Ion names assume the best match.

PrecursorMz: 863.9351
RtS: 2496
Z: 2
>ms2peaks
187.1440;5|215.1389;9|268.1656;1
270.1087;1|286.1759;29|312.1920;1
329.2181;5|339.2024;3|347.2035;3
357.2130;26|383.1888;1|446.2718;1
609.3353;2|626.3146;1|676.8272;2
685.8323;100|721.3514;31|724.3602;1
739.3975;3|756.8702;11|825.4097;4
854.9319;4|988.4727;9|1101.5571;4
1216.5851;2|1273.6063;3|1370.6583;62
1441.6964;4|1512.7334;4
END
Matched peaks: 187.1440 a2, 215.1389 b2, 268.1656 b3-H2O, 270.1087 PGD internal, 286.1759 b3, 329.2181 a4, 339.2024 b4-H2O, 347.2035 y3, 357.2130 b4, 446.2718 y4, 609.3353 y5, 626.3146 b7, 676.8272 y12-H2O++, 685.8323 y12++, 721.3514 y13++, 724.3602 y6, 739.3975 b8, 756.8702 y14++, 825.4097 y7, 854.9319 precursor-H2O++, 988.4727 y8, 1101.5571 y9, 1216.5851 y10, 1273.6063 y11, 1370.6583 y12, 1441.6964 y13, 1512.7334 y14
Possible identities:
- TLAAPGDIYTDYVATR (prob. 0.99)
Modifications: none
Theoretical neutral mass: 1725.8574 Da
Mass error: -1.0 ppm
Explained intensity: 99%
Cleavages seen: 12 of 15
Observed mass: 1725.856 Da
Residues whose order the peaks leave open: T1-L2, A14-R16

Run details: MS2 fragmentation method: HCD. Material: synthetic peptides.